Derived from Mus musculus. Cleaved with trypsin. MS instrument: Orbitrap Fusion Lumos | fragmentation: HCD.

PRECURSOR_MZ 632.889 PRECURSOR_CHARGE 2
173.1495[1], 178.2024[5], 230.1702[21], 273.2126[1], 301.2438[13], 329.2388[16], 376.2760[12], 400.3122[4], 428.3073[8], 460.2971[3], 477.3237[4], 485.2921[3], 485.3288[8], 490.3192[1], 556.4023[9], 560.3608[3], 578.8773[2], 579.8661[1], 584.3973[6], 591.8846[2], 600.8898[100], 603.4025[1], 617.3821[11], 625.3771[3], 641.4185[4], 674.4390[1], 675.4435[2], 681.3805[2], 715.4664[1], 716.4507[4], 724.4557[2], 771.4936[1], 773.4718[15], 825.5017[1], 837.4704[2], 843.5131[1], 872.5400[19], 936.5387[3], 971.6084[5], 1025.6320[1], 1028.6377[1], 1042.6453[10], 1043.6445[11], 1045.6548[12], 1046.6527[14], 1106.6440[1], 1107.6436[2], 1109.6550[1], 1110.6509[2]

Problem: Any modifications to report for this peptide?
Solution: Reportable modification: yes; a TMT 6/10/11-plex tag on the N-terminus, oxidation on M6 and a TMT 6/10/11-plex tag on K8.

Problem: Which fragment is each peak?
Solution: 376.2760 [y1]; 477.3237 [y2]; 681.3805 [y4]; 837.4704 [y6]; 936.5387 [y7]; 329.2388 [b1]; 428.3073 [b2]; 485.3288 [b3]; 584.3973 [b4]; 641.4185 [b5]; 460.2971 [y2-NH3]; 560.3608 [y3-CH4SO]; 617.3821 [y4-CH4SO]; 716.4507 [y5-CH4SO]; 773.4718 [y6-CH4SO]; 872.5400 [y7-CH4SO]; 724.4557 [b6-CH4SO]; 825.5017 [b7-CH4SO]; 301.2438 [a1]; 400.3122 [a2]; 556.4023 [a4]; 600.8898 [precursor-CH4SO++]; 230.1702 [cleaved tag]

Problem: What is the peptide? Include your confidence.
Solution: [+229.1629]-VVGVGM[+15.9949]TK[+229.1629]
Estimated probability: 99%